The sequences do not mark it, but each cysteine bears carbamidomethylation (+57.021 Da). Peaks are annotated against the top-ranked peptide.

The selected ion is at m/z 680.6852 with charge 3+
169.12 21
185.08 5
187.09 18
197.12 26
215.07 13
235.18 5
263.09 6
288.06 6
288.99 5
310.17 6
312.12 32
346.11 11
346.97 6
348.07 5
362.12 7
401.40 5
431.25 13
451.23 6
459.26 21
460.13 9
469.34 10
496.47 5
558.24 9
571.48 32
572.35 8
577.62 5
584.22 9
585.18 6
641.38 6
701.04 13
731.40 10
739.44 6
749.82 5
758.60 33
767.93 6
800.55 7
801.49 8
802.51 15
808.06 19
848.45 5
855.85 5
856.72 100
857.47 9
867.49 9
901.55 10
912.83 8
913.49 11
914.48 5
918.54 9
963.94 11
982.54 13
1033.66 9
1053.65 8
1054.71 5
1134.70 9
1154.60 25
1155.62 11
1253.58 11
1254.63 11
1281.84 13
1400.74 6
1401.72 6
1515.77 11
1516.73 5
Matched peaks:
185.08 → y1
918.54 → y8
1033.66 → y9
1134.70 → y10
1281.84 → y11
739.44 → y13++
767.93 → y14++
288.06 → b3
758.60 → b15++
901.55 → y8-NH3
802.51 → y15-H2O++
749.82 → b15-H2O++
731.40 → a8 or y13-NH3++
Peptide: TGEMSGPVFTDSGIHIILR(+10)
Confidence in the match: confident
Mass error: -2.3 ppm
Matched intensity: 18%
Backbone bonds with an ion: 9 of 18
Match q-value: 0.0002
Protein: Peptidyl-prolyl cis-trans isomerase NIMA-interacting 1 (PIN1, Q13526)
Organism: Homo sapiens
Measured neutral mass: 2039.034 Da
Order not shown by the fragments: T1-E3, M4-S5, P7-V8, S12-H15

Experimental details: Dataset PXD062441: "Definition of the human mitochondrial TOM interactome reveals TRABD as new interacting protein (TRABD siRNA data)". Taxon: Homo sapiens. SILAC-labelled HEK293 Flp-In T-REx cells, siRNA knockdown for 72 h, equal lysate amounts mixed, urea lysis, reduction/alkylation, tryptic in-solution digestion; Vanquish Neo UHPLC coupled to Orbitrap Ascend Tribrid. The peptides result from digestion with trypsin. Run on Orbitrap Ascend, fragmented with HCD. MS2 resolution: low (0.5 m/z tolerance).